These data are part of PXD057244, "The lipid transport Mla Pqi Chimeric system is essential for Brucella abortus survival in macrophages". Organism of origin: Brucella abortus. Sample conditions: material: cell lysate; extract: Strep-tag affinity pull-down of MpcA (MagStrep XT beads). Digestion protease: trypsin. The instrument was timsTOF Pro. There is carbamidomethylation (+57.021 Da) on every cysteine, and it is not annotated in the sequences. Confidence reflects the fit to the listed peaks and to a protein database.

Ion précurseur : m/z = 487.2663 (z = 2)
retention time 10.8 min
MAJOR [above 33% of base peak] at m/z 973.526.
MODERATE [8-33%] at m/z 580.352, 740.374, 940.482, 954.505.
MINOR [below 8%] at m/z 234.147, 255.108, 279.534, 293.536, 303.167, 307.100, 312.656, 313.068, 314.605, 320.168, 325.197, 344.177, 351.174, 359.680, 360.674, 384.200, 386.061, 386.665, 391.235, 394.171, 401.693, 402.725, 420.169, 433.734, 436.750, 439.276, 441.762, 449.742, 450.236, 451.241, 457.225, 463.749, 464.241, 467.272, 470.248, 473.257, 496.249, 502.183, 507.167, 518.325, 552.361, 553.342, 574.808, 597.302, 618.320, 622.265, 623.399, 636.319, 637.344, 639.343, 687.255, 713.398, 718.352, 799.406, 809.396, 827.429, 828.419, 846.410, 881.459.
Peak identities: 234.15 (y2) | 394.17 (y3) | 718.35 (y7) | 359.68 (y7(2+)) | 467.27 (b5) | 580.35 (b6) | 740.37 (b7) | 827.43 (b8) | 351.17 (y7-17(2+)) | 799.41 (y8-18) | 809.40 (b8-18) | 439.28 (a5) | 552.36 (a6) | 973.53 (parent)
Assignment: RVPGGICSK
Match confidence: near certain, 98%
Modified residues: only the fixed ones; Chemical formula: C40H72N14O12S; Calculated mass: 972.5175 Da; Precursor mass error: +0.6 ppm; Intensity explained: 52%; Cleavages seen: 5 of 8; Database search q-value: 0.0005; From protein: NagA, N-acetylglucosamine-6-phosphate deacetylase (nagA, Q579D0); Position in protein: 297-305; Protein's organism: Brucella abortus